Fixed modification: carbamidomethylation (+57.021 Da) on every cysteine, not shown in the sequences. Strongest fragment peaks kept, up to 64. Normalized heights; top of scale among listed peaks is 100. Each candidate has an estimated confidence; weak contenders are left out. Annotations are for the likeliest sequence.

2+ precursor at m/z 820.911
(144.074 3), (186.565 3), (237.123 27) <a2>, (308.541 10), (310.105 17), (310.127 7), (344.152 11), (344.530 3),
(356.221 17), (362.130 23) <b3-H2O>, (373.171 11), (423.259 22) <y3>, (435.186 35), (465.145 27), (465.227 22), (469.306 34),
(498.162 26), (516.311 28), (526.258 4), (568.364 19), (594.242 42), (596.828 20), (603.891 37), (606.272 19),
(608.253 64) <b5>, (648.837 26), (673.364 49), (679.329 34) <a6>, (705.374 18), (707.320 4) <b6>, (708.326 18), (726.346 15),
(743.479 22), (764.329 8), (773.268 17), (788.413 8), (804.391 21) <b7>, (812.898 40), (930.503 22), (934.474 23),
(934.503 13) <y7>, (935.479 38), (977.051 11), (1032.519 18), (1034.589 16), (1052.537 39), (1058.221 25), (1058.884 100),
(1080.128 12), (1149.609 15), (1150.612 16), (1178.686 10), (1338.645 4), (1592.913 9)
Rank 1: YTDIDVPLDWLYK
Assignment confidence: highly likely
Modifications: none
Matched intensity: 18%
Bond coverage: 4 of 12
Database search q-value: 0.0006

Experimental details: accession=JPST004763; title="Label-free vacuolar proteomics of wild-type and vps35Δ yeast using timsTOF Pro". Species of origin: Saccharomyces cerevisiae. Sample details: strain: BY4741; material: isolated vacuoles; genotype: vps35 deletion; time: stationary phase. Enzyme used for proteolysis: trypsin. Which instrument? timsTOF Pro.